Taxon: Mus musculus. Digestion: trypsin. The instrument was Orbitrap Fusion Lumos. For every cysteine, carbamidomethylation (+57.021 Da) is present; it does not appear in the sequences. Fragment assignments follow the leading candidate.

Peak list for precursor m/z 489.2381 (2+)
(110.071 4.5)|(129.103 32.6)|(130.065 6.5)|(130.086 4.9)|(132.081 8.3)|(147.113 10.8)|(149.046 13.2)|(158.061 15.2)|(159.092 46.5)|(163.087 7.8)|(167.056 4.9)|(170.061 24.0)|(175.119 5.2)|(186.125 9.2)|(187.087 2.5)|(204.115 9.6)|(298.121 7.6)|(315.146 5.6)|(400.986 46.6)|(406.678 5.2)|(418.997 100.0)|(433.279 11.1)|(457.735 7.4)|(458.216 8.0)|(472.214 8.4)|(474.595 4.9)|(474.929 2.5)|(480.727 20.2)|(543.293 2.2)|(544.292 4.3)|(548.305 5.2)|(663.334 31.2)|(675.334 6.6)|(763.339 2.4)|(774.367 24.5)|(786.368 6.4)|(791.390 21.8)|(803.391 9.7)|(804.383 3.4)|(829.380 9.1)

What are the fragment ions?
y1 +K = 147.113, y4 +TGK = 433.279, y5 +D = 548.305, y6 +D = 663.334, y7 +Q = 791.390, b2 +WQ = 315.146, y1-H2O = 129.103, y1-NH3 = 130.086, y7-NH3 = 774.367, b2-NH3 = 298.121, prec-NH3++ = 480.727, W immonium = 159.092

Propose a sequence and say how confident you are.
WQDDTGKK
How sure: secure
Runners-up: nothing close

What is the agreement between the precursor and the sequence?
The m/z calculates to 489.2380, so the error is +0.2 ppm.

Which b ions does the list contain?
b2.

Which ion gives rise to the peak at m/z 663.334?
Assignment for m/z 663.334: y6, i.e. the last 6 residues (DDTGKK), charge 1+.

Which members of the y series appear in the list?
y1, y4, y5, y6 and y7.